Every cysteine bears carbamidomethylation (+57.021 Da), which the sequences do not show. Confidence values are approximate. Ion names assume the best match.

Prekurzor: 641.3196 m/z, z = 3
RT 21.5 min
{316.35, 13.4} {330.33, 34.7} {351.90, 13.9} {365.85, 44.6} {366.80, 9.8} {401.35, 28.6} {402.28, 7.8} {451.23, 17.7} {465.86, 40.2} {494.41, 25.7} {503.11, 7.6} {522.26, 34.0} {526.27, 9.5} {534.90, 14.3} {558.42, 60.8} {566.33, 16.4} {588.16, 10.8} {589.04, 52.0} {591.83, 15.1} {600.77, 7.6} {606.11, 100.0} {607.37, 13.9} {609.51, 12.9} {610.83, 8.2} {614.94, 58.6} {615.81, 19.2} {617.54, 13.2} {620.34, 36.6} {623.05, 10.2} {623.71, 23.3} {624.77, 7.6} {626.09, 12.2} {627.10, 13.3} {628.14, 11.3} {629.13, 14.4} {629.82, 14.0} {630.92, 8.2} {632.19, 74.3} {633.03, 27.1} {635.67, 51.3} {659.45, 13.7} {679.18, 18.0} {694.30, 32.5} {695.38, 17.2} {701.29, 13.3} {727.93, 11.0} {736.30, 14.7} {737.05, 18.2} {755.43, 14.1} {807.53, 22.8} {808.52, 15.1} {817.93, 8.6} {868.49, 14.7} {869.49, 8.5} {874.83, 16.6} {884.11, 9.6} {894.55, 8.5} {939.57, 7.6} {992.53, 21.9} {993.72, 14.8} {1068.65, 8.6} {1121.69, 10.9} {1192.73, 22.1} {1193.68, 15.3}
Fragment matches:
ion	m/z
y11++	632.19
b10++	558.42
b11++	614.94
precursor-H2O+++	635.67
b6++	365.85
b8++	465.86
b5++	330.33
b4+	522.26
y5+	694.30
b7++	401.35
b9++	494.41
y6+	807.53
y10+	1192.73
y8+	992.53
b12++	679.18
y3+	451.23
y5+ isotope	695.38
y4+	566.33
y10+ isotope	1193.68
y6+ isotope	808.52
y8+ isotope	993.72
b13++	736.30
b5+	659.45
y12++	701.29
y9+	1121.69
b14++	817.93
Hits:
1) RPMHHAAEGQLQDYLR, 0.99
Modifications: none
Elemental formula: C82H128N28O24S
Monoisotopic mass: 1920.9377 Da
Measured neutral mass: 1920.937 Da

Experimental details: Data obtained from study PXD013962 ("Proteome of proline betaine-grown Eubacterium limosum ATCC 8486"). The analysed material came from Eubacterium limosum. The sample: strain: ATCC 8486; material: cells; medium: defined medium with 50 mM proline betaine; treatment: growth substrate proline betaine. Proteolysis: trypsin. Source instrument: Orbitrap Fusion. Fragment masses are of low resolution, good to about 0.5 m/z.